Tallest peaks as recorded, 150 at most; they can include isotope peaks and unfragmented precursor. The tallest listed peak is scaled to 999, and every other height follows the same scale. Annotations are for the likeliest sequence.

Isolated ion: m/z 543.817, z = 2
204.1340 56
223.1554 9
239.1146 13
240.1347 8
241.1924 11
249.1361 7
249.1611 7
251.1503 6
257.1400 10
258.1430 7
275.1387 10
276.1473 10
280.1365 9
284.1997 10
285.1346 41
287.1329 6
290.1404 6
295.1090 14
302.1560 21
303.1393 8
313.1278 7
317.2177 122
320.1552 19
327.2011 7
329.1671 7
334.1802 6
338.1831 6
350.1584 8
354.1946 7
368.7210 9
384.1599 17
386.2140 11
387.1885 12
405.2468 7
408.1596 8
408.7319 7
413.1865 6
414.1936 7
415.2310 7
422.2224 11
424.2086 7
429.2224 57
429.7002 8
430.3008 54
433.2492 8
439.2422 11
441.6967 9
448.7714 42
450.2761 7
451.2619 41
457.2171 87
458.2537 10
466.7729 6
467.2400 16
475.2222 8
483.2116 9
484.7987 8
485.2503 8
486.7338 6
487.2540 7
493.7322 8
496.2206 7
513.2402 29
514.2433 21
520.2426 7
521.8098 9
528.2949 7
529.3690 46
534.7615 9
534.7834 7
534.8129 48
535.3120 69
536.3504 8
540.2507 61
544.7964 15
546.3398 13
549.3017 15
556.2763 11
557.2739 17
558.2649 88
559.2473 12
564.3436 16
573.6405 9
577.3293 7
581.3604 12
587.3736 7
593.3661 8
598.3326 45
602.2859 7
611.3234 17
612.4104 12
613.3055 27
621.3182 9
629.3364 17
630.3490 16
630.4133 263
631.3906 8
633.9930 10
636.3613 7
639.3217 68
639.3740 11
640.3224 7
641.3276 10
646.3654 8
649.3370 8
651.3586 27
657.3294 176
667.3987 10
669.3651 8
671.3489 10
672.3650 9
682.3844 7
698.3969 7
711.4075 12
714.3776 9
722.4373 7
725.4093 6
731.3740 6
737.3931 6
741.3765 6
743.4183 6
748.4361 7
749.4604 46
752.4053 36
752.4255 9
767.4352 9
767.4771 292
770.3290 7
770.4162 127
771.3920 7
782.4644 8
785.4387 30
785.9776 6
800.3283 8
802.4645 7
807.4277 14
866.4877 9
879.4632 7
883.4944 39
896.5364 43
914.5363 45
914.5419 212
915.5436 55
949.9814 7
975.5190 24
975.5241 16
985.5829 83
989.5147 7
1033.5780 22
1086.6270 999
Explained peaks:
- 204.1340: y2
- 317.2177: y3
- 430.3008: y4
- 529.3690: y5
- 630.4133: y6
- 767.4771: y7
- 914.5419: y8
- 985.5829: y9
- 320.1552: b3
- 457.2171: b4
- 558.2649: b5
- 657.3294: b6
- 329.1671: b6²⁺
- 770.4162: b7
- 883.4944: b8
- 612.4104: y6-H2O
- 749.4604: y7-H2O
- 896.5364: y8-H2O
- 448.7714: y8-H2O²⁺
- 540.2507: b5-H2O
- 639.3217: b6-H2O
- 752.4053: b7-H2O
- 433.2492: b8-H2O²⁺
- 429.2224: a4
- 629.3364: a6
- 534.8129: precursor-H2O²⁺
- 535.3120: precursor-NH3²⁺
- 1086.6270: precursor
- 239.1146: internal-HT
- 257.1400: internal-FH-CO
- 285.1346: internal-FH
- 338.1831: internal-HTV
- 451.2619: internal-HTVI
- 485.2503: internal-FHTV
- 640.3224: b6-H2O iso1
- 915.5436: y8 iso1
Suggested sequence: TAFHTVILGK
Conf.: 0.99
Modified residues: none
Chemical formula: C51H83N13O13
Monoisotopic mass: 1085.6233 Da
Matched intensity: 73%
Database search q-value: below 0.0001
Source protein: MnmC-like methyltransferase domain-containing protein (Amuc_0693, B2UPZ5)
Location: 205-214
Protein's organism: Akkermansia muciniphila
Order taken from the database: G9-K10

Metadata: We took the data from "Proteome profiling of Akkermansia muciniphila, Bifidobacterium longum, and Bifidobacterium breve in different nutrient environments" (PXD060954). Source organism: Akkermansia muciniphila ATCC BAA-835. Conditions of this sample: strain: ATCC BAA-835; treatment: monoculture; medium: BHI base medium; material: cell pellet; time: 24 h. Digestion was done with trypsin. Which instrument? timsTOF Pro.